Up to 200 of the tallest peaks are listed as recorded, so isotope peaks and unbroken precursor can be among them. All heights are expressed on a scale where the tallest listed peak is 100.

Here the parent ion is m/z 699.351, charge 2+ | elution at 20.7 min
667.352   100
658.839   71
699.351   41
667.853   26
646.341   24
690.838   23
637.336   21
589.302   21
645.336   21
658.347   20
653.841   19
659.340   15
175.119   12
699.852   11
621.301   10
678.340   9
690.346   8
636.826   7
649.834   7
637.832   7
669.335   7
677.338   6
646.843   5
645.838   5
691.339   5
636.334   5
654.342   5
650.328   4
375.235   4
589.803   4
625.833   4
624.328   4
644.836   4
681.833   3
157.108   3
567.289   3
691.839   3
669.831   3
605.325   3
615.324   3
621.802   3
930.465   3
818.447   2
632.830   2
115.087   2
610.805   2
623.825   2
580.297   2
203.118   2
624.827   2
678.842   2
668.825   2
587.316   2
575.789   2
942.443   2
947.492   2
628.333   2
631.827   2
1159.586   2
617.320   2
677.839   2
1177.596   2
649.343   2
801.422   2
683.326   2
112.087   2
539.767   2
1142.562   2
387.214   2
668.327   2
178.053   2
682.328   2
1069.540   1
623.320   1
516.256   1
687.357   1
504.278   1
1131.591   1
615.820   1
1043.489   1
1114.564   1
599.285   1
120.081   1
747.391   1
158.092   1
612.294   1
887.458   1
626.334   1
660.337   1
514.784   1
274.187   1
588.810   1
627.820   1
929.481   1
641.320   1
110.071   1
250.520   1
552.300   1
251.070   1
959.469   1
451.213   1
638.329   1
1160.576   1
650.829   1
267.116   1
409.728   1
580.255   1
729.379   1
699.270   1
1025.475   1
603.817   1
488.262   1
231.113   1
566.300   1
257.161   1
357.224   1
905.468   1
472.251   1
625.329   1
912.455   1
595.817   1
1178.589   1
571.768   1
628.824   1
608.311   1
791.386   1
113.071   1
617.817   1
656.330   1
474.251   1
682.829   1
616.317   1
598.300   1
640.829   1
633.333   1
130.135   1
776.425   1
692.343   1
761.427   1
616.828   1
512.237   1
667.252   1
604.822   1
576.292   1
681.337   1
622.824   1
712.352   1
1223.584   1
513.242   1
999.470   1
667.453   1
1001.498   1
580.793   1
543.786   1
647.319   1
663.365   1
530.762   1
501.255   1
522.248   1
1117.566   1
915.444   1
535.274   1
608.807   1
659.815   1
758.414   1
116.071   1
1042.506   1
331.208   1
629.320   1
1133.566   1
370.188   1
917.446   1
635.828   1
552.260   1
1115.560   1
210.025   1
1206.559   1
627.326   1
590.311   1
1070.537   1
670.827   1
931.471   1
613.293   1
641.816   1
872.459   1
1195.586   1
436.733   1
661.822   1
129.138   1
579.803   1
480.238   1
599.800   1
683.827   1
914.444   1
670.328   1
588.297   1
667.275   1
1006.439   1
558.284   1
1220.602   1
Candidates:
#1 M(ox)FREGRTETVR	probable
Cleavages seen: 10 of 10; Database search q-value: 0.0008; Species: Mus musculus; Neutral mass: 1396.687 Da; Order not fixed by the main ion series: none
Peaks accounted for:
* 667.35 = parent-CH4SO^2+
* 699.35 = parent^2+
* 667.85 = parent-CH4SO^2+ iso1
* 690.84 = parent-NH3^2+
* 175.12 = y1
* 699.85 = parent^2+ iso1
* 690.35 = parent-H2O^2+
* 691.34 = parent-NH3^2+ iso1
* 375.24 = y3
* 625.83 = y10^2+
* 157.11 = y1-H2O
* 691.84 = parent-NH3^2+ iso2
* 605.33 = y5
* 930.47 = y8-NH3
* 818.45 = y7
* 587.32 = y5-H2O
* 947.49 = y8
* 1159.59 = b10-CH4SO
* 617.32 = y10-NH3^2+
* 801.42 = y7-NH3
* 112.09 = immonium R-NH3
* 387.21 = b3-CH4SO
* 516.26 = b4-CH4SO
* 504.28 = y4
* 120.08 = immonium F
* 158.09 = y1-NH3
* 612.29 = b10^2+
* 626.33 = y10^2+ iso1
* 274.19 = y2
* 929.48 = y8-H2O
* 552.30 = y9^2+
* 959.47 = b8-CH4SO
* 451.21 = b3
* 267.12 = a2
* 409.73 = y7^2+
* 580.26 = b4
* 729.38 = b6-CH4SO
* 231.11 = b2-CH4SO
* 257.16 = y2-NH3
* 357.22 = y3-H2O
* 617.82 = y10-NH3^2+ iso1
* 474.25 = y8^2+
* 692.34 = parent-NH3^2+ iso3
* 761.43 = y6
* 512.24 = b8^2+
* 1223.58 = b10
* 543.79 = y9-NH3^2+
* 552.26 = a4
* 1206.56 = b10-NH3
* 931.47 = y8-NH3 iso1
* 1195.59 = a10
* 588.30 = y5-NH3
* 1006.44 = b8-NH3

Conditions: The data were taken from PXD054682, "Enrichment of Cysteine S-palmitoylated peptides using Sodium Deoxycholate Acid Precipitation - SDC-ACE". Organisms in this study: Acyrthosiphon pisum and Mus musculus. The proteins were cleaved with trypsin. Precursors were fragmented using HCD.